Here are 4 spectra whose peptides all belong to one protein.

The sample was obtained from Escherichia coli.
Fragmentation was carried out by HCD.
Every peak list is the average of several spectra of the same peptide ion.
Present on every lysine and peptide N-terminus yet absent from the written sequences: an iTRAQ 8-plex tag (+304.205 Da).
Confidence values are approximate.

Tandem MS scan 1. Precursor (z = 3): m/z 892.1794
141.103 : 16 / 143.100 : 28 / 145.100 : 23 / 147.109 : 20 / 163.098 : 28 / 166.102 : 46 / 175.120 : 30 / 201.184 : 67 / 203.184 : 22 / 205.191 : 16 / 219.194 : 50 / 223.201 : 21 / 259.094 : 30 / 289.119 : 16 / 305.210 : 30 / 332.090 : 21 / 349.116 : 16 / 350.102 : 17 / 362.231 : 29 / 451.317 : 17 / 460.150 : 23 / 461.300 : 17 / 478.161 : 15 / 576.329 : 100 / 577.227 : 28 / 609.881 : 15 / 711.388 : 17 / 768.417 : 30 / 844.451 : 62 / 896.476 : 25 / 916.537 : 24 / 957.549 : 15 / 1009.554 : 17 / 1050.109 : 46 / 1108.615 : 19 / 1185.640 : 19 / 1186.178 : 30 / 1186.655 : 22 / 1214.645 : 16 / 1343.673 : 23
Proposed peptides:
#1 GVDPLKLEQELPESGVSLR | firm
Explained peaks:
141.103 : 16 unassigned / 143.100 : 28 unassigned / 145.100 : 23 unassigned / 147.109 : 20 unassigned / 163.098 : 28 unassigned / 166.102 : 46 unassigned / 175.120 : 30 y1 / 201.184 : 67 unassigned / 203.184 : 22 unassigned / 205.191 : 16 unassigned / 219.194 : 50 unassigned / 223.201 : 21 unassigned / 259.094 : 30 unassigned / 289.119 : 16 unassigned / 305.210 : 30 tag ion / 332.090 : 21 unassigned / 349.116 : 16 unassigned / 350.102 : 17 unassigned / 362.231 : 29 b1 / 451.317 : 17 unassigned / 460.150 : 23 unassigned / 461.300 : 17 b2 / 478.161 : 15 unassigned / 576.329 : 100 b3 / 577.227 : 28 unassigned / 609.881 : 15 b6++ / 711.388 : 17 unassigned / 768.417 : 30 unassigned / 844.451 : 62 y8 / 896.476 : 25 unassigned / 916.537 : 24 unassigned / 957.549 : 15 y9 / 1009.554 : 17 unassigned / 1050.109 : 46 y16++ / 1108.615 : 19 unassigned / 1185.640 : 19 b17-NH3++ / 1186.178 : 30 unassigned / 1186.655 : 22 unassigned / 1214.645 : 16 y11 / 1343.673 : 23 y12

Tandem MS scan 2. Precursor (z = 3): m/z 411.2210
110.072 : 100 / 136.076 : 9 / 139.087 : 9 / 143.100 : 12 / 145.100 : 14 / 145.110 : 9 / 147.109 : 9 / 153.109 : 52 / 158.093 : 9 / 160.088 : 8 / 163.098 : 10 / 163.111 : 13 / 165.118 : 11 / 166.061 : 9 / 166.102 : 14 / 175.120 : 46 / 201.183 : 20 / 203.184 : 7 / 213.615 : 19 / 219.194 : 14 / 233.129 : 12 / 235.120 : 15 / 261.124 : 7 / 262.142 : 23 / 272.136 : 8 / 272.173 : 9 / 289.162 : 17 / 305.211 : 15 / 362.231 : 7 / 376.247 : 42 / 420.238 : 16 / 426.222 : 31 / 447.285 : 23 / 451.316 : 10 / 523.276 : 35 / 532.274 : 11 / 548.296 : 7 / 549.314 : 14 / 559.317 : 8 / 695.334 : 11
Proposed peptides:
#1 AAFDPHNR | firm
Explained peaks:
110.072 : 100 immonium H / 136.076 : 9 unassigned / 139.087 : 9 unassigned / 143.100 : 12 unassigned / 145.100 : 14 unassigned / 145.110 : 9 unassigned / 147.109 : 9 unassigned / 153.109 : 52 unassigned / 158.093 : 9 y1-NH3 / 160.088 : 8 unassigned / 163.098 : 10 unassigned / 163.111 : 13 unassigned / 165.118 : 11 unassigned / 166.061 : 9 unassigned / 166.102 : 14 unassigned / 175.120 : 46 y1 / 201.183 : 20 unassigned / 203.184 : 7 unassigned / 213.615 : 19 y3++ / 219.194 : 14 unassigned / 233.129 : 12 unassigned / 235.120 : 15 PH internal / 261.124 : 7 unassigned / 262.142 : 23 y4++ / 272.136 : 8 y2-NH3 / 272.173 : 9 unassigned / 289.162 : 17 y2 / 305.211 : 15 tag ion / 362.231 : 7 unassigned / 376.247 : 42 b1 / 420.238 : 16 unassigned / 426.222 : 31 y3 / 447.285 : 23 b2 / 451.316 : 10 unassigned / 523.276 : 35 y4 / 532.274 : 11 unassigned / 548.296 : 7 unassigned / 549.314 : 14 unassigned / 559.317 : 8 unassigned / 695.334 : 11 unassigned

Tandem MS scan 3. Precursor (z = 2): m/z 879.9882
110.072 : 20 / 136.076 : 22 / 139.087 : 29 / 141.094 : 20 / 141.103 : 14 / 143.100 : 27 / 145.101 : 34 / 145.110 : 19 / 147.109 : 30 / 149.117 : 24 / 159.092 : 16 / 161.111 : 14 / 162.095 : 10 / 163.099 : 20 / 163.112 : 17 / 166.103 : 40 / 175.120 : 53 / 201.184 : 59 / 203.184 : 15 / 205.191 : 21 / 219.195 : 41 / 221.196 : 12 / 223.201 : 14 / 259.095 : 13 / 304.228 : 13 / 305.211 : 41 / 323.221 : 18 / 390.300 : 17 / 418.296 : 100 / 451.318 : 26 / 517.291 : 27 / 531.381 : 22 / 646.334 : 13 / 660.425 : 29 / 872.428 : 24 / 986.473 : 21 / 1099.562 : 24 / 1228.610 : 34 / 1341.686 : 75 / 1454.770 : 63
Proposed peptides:
#1 IIEINPEEGWVR | firm
Explained peaks:
110.072 : 20 unassigned / 136.076 : 22 unassigned / 139.087 : 29 unassigned / 141.094 : 20 unassigned / 141.103 : 14 unassigned / 143.100 : 27 unassigned / 145.101 : 34 unassigned / 145.110 : 19 unassigned / 147.109 : 30 unassigned / 149.117 : 24 unassigned / 159.092 : 16 immonium W / 161.111 : 14 unassigned / 162.095 : 10 unassigned / 163.099 : 20 unassigned / 163.112 : 17 unassigned / 166.103 : 40 unassigned / 175.120 : 53 y1 / 201.184 : 59 unassigned / 203.184 : 15 unassigned / 205.191 : 21 unassigned / 219.195 : 41 unassigned / 221.196 : 12 unassigned / 223.201 : 14 unassigned / 259.095 : 13 EE internal / 304.228 : 13 unassigned / 305.211 : 41 tag ion / 323.221 : 18 unassigned / 390.300 : 17 a1 / 418.296 : 100 b1 / 451.318 : 26 unassigned / 517.291 : 27 y4 / 531.381 : 22 b2 / 646.334 : 13 y5 / 660.425 : 29 b3 / 872.428 : 24 y7 / 986.473 : 21 y8 / 1099.562 : 24 y9 / 1228.610 : 34 y10 / 1341.686 : 75 y11 / 1454.770 : 63 unassigned

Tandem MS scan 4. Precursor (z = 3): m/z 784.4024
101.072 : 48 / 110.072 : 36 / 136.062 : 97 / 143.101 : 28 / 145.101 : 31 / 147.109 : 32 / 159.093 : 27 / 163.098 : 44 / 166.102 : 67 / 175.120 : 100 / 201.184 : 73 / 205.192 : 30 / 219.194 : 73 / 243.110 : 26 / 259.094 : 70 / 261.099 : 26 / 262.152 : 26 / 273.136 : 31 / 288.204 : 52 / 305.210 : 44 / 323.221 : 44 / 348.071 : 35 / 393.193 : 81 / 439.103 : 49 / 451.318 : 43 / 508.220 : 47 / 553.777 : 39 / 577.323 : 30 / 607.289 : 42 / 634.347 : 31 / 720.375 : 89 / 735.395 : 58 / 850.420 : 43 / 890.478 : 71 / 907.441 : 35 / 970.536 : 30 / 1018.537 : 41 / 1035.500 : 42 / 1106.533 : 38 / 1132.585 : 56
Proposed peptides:
#1 GGGTGTN(deam)GQALNQGIIVDMSR | firm
Explained peaks:
101.072 : 48 immonium Q / 110.072 : 36 unassigned / 136.062 : 97 unassigned / 143.101 : 28 unassigned / 145.101 : 31 unassigned / 147.109 : 32 unassigned / 159.093 : 27 unassigned / 163.098 : 44 unassigned / 166.102 : 67 unassigned / 175.120 : 100 y1 / 201.184 : 73 unassigned / 205.192 : 30 unassigned / 219.194 : 73 unassigned / 243.110 : 26 NQ internal / 259.094 : 70 unassigned / 261.099 : 26 unassigned / 262.152 : 26 y2 / 273.136 : 31 unassigned / 288.204 : 52 unassigned / 305.210 : 44 tag ion / 323.221 : 44 unassigned / 348.071 : 35 unassigned / 393.193 : 81 y3 / 439.103 : 49 unassigned / 451.318 : 43 unassigned / 508.220 : 47 y4 / 553.777 : 39 unassigned / 577.323 : 30 b4 / 607.289 : 42 y5 / 634.347 : 31 b5 / 720.375 : 89 y6 / 735.395 : 58 b6 / 850.420 : 43 b7 / 890.478 : 71 y8 / 907.441 : 35 b8 / 970.536 : 30 unassigned / 1018.537 : 41 y9 / 1035.500 : 42 b9 / 1106.533 : 38 b10 / 1132.585 : 56 y10

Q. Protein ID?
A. D-2-hydroxyglutarate dehydrogenase (ydiJ, P77748).

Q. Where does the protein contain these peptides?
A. GGGTGTNGQALNQGIIVDMSR (85-105), IIEINPEEGWVR (110-121), AAFDPHNR (526-533), GVDPLKLEQELPESGVSLR (625-643).

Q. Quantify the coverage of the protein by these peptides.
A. The peptides include 60 of the 1018 residues of the protein (6%).